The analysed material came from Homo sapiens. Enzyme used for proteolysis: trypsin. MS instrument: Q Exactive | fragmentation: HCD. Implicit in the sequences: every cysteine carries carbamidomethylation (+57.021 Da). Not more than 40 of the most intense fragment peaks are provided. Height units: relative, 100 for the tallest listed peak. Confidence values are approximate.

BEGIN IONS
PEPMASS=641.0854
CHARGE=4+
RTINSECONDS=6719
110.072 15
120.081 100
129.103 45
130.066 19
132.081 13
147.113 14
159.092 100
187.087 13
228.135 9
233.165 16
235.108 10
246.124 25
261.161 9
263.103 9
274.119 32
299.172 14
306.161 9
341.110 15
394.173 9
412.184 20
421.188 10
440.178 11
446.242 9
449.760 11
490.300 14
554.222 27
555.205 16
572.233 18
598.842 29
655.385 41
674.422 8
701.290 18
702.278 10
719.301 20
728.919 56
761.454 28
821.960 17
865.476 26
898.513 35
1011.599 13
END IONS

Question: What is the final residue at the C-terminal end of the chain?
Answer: K (lysine).

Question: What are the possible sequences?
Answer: QGDGVDFLSWFLNALHSALGGTKK
Assignment confidence: 99%
Other possibilities: none close

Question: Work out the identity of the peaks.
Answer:
| m/z | ion |
|---|---|
| 147.113 | y1 |
| 490.300 | y5 |
| 674.422 | y7 |
| 761.454 | y8 |
| 898.513 | y9 |
| 449.760 | y9²⁺ |
| 1011.599 | y10 |
| 598.842 | y12²⁺ |
| 655.385 | y13²⁺ |
| 728.919 | y14²⁺ |
| 821.960 | y15²⁺ |
| 865.476 | y16²⁺ |
| 572.233 | b6 |
| 719.301 | b7 |
| 129.103 | y1-H2O |
| 341.110 | b4-NH3 |
| 440.178 | b5-NH3 |
| 554.222 | b6-H2O |
| 555.205 | b6-NH3 |
| 701.290 | b7-H2O |
| 702.278 | b7-NH3 |
| 228.135 | int LN |
| 233.165 | int FL-CO |
| 235.108 | int DF-CO |
| 246.124 | int SW-CO |
| 261.161 | int FL |
| 263.103 | int DF |
| 274.119 | int SW |
| 299.172 | int LNA |
| 421.188 | int SWF |
| 446.242 | int FLNA |
| 110.072 | imm(H) |
| 120.081 | imm(F) |
| 159.092 | imm(W) |